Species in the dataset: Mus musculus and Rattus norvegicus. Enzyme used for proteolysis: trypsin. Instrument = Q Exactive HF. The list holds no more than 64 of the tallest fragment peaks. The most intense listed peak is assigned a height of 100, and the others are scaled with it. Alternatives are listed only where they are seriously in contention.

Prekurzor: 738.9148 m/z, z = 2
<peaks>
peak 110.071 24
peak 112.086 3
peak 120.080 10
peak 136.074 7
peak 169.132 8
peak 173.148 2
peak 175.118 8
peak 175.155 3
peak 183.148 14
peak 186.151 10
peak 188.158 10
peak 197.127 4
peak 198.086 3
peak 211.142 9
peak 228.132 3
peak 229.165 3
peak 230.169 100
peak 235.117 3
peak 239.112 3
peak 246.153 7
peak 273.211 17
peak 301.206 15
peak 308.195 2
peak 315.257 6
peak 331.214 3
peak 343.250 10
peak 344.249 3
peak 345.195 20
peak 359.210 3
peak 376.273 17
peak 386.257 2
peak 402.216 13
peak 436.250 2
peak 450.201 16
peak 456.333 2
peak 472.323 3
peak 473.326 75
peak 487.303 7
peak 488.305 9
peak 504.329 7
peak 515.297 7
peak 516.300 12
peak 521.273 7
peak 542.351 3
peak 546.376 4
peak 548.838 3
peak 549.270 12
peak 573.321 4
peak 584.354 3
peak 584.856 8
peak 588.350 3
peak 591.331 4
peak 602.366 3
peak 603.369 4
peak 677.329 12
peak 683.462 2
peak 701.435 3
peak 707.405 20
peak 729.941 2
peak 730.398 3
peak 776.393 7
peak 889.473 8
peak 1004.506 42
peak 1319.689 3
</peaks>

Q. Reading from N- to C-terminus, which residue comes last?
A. Residue: lysine (K).

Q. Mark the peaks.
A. [(376.273, "y(1) +K[+229.1629]"), (473.326, "y(2) +P"), (588.350, "y(3) +D"), (701.435, "y(4) +L"), (301.206, "b(1) +[+229.1629]-A"), (450.201, "b(2) +C[+45.9877]"), (549.270, "b(3) +V"), (677.329, "b(4) +Q"), (776.393, "b(5) +V"), (889.473, "b(6) +L"), (1004.506, "b(7) +D"), (273.211, "a(1)"), (521.273, "a(3)"), (730.398, "prec-NH3++"), (230.169, "whole tag")]

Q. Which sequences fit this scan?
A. [+229.1629]-AC[+45.9877]VQVLDPK[+229.1629] (near certain, 99%)

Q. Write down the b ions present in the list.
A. b1, b2, b3, b4, b5, b6 and b7.

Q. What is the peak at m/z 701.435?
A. The m/z 701.435 peak is y(4), meaning the last 4 residues (LDPK), charge 1+.

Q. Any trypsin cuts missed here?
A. None were missed.

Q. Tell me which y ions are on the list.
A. y1, y2, y3 and y4.